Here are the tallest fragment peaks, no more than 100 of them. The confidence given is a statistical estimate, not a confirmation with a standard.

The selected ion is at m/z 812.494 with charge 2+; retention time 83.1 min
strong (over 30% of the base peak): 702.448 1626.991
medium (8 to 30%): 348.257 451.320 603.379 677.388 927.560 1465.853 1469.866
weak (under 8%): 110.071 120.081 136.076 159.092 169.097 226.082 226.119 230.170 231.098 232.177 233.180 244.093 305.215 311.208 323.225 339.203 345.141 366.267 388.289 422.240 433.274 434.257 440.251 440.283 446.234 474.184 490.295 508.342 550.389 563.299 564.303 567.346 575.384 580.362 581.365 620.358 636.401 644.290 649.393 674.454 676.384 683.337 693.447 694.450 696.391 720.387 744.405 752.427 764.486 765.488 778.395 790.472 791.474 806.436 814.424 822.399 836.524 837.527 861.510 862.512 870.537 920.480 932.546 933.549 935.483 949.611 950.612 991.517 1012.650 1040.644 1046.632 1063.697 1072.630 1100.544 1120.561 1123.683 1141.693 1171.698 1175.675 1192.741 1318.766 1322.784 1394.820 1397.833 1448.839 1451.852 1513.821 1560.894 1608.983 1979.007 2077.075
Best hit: (tmtpro)-EEILAALEK(tmtpro)
Estimated confidence: 0.90
Formula: C61[13C]14H128N12[15N]4O22; Matched intensity: 6%; Bond coverage: 7 of 8; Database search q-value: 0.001; Protein match: Prosaposin (Psap, P10960); Position in protein: 460-468; Protein's organism: Rattus norvegicus; Residues whose order the peaks leave open: L4-A5
Annotated peaks: intact tag 305.22, b1 434.26, y1 451.32, b2 563.30, y2 580.36, b3 676.38, y3 693.45, y4 764.49

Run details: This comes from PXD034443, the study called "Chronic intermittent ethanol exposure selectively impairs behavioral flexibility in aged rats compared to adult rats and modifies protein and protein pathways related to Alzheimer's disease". The sample analysed here came from Rattus norvegicus. The protease used was trypsin. MS used: Q Exactive HF.